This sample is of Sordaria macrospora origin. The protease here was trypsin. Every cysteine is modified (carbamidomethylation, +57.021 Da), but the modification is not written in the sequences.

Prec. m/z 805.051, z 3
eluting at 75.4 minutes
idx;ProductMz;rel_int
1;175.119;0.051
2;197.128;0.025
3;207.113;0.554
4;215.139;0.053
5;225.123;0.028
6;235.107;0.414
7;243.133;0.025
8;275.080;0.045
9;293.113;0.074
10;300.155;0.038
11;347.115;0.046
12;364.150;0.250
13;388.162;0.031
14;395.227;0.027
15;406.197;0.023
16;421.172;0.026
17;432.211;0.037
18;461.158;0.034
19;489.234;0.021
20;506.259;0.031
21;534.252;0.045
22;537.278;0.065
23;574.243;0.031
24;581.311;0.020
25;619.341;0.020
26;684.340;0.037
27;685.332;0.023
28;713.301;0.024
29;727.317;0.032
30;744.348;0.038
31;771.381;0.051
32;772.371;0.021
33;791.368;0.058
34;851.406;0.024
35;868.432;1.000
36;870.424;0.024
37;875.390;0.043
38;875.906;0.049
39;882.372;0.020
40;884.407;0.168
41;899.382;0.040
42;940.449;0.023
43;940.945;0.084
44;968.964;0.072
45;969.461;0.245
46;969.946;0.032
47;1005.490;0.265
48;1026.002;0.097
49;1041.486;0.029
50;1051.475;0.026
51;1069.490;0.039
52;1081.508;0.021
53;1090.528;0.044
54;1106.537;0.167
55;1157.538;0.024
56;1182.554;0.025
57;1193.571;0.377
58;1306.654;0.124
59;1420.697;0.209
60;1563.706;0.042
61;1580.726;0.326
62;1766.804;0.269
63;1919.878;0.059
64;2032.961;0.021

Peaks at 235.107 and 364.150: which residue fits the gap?
The spacing comes out at 129.043. That corresponds to glutamate (E), residue mass 129.043.

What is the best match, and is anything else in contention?
AYELGLWCNLSTHPSFGGTFR 99%

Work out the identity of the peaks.
175.119 → y1
537.278 → y5
684.340 → y6
771.381 → y7
868.432 → y8
1005.490 → y9
1106.537 → y10
1193.571 → y11
1306.654 → y12
1420.697 → y13
1580.726 → y14
1766.804 → y15
940.449 → y16 2+
968.964 → y17 2+
235.107 → b2
364.150 → b3
534.252 → b5
851.406 → y8-NH3
1563.706 → y14-NH3
875.390 → y15-NH3 2+
1919.878 → y17-NH3
2032.961 → y18-NH3
1081.508 → y19-NH3 2+
207.113 → a2
506.259 → a5
215.139 → internal EL-CO
225.123 → internal EL-H2O
243.133 → internal EL
275.080 → internal CN
293.113 → internal YE
300.155 → internal ELG
347.115 → internal WC
388.162 → internal CNL
406.197 → internal YEL
461.158 → internal WCN
574.243 → internal LWCN